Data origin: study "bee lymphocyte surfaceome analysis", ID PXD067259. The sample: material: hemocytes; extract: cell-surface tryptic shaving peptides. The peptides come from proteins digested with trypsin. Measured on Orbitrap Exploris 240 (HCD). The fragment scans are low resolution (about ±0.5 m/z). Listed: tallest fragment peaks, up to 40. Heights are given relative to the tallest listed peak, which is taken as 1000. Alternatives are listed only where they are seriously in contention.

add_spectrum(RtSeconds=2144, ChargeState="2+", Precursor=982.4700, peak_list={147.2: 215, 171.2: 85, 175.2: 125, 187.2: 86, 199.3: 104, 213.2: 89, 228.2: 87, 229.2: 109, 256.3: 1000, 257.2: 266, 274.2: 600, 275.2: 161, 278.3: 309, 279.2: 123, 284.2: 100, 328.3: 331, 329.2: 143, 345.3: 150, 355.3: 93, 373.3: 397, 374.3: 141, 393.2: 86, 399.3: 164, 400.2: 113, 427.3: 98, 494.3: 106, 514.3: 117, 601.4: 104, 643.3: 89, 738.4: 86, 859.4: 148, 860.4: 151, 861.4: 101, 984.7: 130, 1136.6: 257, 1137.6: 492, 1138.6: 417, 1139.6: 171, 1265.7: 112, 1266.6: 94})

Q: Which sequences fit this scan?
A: {"SSVVLDVKPWDDETDMK": 0.99}

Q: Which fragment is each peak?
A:
278.3 y2
393.2 y3
494.3 y4
738.4 y6
1136.6 y9
175.2 b2
274.2 b3
373.3 b4
601.4 b6
256.3 b3-H2O
355.3 b4-H2O
345.3 a4
147.2 y1 or a2
374.3 b4 isotope

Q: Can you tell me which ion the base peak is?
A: What appears at m/z 256.3 is b3-H2O, namely the first 3 residues (SSV), charge 1+ after loss of water.

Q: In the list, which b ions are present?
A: b2, b3, b4 and b6.

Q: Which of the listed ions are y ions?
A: y2, y3, y4, y6 and y9.